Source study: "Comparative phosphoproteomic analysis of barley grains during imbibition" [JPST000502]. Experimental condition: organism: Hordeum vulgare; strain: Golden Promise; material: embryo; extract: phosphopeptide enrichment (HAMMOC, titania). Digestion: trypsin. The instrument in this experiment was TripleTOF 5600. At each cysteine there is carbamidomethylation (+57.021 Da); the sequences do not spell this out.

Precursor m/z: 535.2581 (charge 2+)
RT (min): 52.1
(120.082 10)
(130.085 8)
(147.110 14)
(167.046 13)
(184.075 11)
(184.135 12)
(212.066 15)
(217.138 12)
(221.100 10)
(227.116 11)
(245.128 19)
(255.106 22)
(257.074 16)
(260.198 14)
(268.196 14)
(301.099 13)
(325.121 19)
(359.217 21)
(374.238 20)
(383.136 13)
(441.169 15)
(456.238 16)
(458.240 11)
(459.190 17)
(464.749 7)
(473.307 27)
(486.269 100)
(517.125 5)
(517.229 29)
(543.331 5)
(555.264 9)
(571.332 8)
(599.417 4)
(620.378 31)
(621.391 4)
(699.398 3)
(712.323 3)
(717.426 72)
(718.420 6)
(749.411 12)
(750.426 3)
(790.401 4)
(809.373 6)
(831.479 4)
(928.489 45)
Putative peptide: AS[Phospho]NPFVNLK, high, 99%
Mods: phosphorylation on S2; Calculated monoisotopic mass: 1068.5005 Da; Error: +1.1 ppm; Intensity explained: 49%; Backbone bonds with an ion: 6 of 8; Order not fixed by the main ion series: A1-S2, L8-K9
Explained peaks:
120.082	imm. F
130.085	y1-NH3
245.128	int. PF
255.106	b3-H3PO4
260.198	y2
359.217	y6 2+
374.238	y3
458.240	int. NPFV
473.307	y4
486.269	p-H3PO4 2+
620.378	y5
717.426	y6
831.479	y7